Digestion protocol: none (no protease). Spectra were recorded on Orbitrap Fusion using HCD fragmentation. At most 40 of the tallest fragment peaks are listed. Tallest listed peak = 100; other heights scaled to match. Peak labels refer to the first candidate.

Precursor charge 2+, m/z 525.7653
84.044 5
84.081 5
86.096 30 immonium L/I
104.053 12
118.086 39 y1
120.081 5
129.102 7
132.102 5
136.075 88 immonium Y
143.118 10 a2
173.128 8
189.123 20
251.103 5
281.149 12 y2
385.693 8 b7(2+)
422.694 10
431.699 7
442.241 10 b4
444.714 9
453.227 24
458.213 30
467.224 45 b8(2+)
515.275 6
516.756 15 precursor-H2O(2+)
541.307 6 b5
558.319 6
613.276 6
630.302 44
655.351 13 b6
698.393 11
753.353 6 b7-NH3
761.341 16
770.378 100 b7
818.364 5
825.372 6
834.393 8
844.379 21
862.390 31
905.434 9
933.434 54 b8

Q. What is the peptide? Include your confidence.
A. GLRDVNDYV
Posterior probability: 99%
Apparently also in the isolation window: RLMNDMTAV (2+, m/z 525.76): y2 at 189.123, b4 at 515.275, b5 at 630.302, b6 at 761.341, b7 at 862.390